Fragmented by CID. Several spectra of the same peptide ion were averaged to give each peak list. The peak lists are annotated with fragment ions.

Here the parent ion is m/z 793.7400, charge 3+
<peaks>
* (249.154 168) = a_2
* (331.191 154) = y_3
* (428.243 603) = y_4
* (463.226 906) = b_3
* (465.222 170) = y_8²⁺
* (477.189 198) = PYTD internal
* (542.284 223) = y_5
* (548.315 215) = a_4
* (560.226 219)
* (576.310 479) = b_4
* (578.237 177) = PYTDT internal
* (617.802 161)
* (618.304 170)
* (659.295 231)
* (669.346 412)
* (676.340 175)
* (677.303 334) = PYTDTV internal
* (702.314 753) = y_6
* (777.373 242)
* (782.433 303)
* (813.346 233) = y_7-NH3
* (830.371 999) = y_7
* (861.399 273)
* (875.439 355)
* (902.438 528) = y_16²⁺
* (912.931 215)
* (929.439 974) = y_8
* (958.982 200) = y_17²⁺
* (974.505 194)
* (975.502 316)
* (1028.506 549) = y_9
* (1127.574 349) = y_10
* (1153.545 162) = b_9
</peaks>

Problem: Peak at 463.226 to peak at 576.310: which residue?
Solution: gap=113.084; residue=leucine or isoleucine (L/I); residue mass=113.084

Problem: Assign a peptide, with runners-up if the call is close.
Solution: YLWIPYTDTVVVVQC[Carbamidomethyl]NPPSK - near certain, 99%

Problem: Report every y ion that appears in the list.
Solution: y3, y4, y5, y6, y7, y8, y9, y10, y16 and y17.